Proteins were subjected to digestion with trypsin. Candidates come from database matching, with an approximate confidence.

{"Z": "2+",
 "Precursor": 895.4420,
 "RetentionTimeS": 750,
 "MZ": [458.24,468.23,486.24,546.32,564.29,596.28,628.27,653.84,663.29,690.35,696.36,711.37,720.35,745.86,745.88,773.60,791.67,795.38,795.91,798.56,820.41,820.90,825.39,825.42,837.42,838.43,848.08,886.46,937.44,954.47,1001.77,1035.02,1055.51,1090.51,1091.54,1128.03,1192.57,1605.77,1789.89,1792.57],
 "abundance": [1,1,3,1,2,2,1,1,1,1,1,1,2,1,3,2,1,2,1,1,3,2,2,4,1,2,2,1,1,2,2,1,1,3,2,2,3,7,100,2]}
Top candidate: IADWLTHQGGFQGGFR
Confidence: probable
Other candidates: none
Mods: none | Chemical formula: C82H116N24O22 | Matched intensity: 74% | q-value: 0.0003
Peaks accounted for: 458.24 [a4+], 468.23 [b4-H2O+], 486.24 [b4+], 564.29 [y5+], 596.28 [y11++], 711.37 [y6+], 745.88 [y13++], 825.39 [y8+], 837.42 [b7+], 886.46 [precursor-H2O++], 1090.51 [y10+], 1605.77 [y14+], 1789.89 [precursor+]